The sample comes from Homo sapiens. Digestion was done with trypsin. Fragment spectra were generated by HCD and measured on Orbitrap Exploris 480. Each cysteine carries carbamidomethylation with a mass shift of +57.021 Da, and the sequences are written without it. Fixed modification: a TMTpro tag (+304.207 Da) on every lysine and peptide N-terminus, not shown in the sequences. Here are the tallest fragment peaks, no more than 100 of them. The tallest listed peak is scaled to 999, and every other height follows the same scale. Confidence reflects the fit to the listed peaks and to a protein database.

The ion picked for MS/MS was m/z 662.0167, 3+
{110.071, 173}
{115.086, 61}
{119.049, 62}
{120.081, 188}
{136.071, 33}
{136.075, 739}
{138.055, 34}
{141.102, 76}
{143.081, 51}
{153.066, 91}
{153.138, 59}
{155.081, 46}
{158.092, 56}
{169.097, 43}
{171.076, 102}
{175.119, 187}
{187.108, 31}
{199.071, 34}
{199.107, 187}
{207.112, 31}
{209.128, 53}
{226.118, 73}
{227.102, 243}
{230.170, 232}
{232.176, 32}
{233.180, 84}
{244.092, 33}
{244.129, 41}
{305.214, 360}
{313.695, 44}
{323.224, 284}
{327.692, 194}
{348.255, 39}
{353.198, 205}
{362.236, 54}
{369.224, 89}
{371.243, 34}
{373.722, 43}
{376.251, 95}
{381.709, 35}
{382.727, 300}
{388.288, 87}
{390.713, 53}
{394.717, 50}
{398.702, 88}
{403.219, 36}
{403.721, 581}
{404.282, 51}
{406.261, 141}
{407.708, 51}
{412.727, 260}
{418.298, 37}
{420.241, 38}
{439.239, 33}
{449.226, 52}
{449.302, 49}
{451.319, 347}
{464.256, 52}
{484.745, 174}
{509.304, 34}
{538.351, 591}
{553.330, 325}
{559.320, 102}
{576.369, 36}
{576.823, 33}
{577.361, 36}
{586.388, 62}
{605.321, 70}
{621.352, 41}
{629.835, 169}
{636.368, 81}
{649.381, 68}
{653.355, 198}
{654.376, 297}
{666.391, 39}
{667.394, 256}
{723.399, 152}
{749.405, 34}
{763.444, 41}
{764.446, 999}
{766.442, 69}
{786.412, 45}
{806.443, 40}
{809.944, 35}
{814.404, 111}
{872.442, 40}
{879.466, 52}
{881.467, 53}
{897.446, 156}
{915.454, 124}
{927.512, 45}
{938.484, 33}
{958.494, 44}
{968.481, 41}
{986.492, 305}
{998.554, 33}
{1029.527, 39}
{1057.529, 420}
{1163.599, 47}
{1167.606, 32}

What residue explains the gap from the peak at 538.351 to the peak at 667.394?
gap=129.043; residue=glutamate (E); residue mass=129.043

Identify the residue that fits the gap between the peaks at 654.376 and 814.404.
It works out to 160.028, which fits cysteine (C) with carbamidomethylation (residue mass 160.031).

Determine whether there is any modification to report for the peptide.
Negative.

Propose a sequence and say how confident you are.
TFTCTAAYPESK
Conf.: 99%
Next best: none in contention

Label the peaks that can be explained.
764.446 = y4 | 136.075 = Imm-Y | 538.351 = y2 | 1057.529 = b7 | 305.214 = tag ion | 451.319 = y1 | 553.330 = b2 | 986.492 = b6 | 382.727 = y4++ | 654.376 = b3 | 667.394 = y3 | 227.102 = PE internal | 120.081 = Imm-F | 199.107 = PE-CO internal | 897.446 = b5-H2O | 406.261 = b1 | 915.454 = b5 | 814.404 = b4 | 636.368 = b3-H2O | 226.118 = TAA-H2O internal | 649.381 = y3-H2O | 115.086 = AA-CO internal | 464.256 = y5++ | 143.081 = AA internal | 927.512 = y5 | 786.412 = a4 | 958.494 = a6 | 373.722 = y4-H2O++ | 244.129 = TAA internal | 968.481 = b6-H2O | 1029.527 = a7 | 998.554 = y6

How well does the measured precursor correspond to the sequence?
Since the calculated m/z is 662.0162, the error works out to +0.7 ppm.

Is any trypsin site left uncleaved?
No, none.

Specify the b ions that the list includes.
b1, b2, b3, b4, b5, b6 and b7.